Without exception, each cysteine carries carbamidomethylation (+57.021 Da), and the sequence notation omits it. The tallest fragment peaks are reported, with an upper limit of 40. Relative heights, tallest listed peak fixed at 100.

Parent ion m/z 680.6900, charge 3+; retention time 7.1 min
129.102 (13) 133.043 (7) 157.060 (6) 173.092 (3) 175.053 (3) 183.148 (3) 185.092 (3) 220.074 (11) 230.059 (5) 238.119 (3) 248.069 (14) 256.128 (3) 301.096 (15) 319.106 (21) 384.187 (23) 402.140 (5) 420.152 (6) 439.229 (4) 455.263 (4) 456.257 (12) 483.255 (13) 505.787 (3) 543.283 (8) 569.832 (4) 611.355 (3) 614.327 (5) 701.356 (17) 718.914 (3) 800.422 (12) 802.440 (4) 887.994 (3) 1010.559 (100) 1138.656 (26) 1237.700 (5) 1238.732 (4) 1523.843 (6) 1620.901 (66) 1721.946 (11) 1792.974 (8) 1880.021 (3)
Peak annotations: 133.043 [a1], 173.092 [internal AT], 185.092 [internal PS], 220.074 [a2], 230.059 [b2-H2O], 238.119 [internal PSA-H2O], 248.069 [b2], 256.128 [internal PSA], 301.096 [b3-H2O], 319.106 [b3], 384.187 [internal PSAQ], 402.140 [b4-H2O], 420.152 [b4], 439.229 [y4-NH3], 456.257 [y4], 483.255 [internal PSAQV], 505.787 [y10++], 543.283 [y5], 569.832 [y11++], 614.327 [y6], 701.356 [y7], 718.914 [y14++], 800.422 [y8], 802.440 [y16-NH3++], 887.994 [y18-H2O++], 1010.559 [y10], 1138.656 [y11], 1523.843 [y15], 1620.901 [y16], 1721.946 [y17], 1792.974 [y18], 1880.021 [y19]
Ranked matches:
1. CSATPSAQVKPIVSASPPSR [near certain, 99%]
Explained intensity: 91% | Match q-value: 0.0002 | Precursor neutral mass: 2039.048 Da | Order taken from the database: A7-V9, P11-I12, P17-R20

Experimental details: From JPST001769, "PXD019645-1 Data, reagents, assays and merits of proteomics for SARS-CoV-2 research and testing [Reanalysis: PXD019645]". Cleavage enzyme: trypsin. The experiment used Orbitrap Fusion Lumos as its mass spectrometer.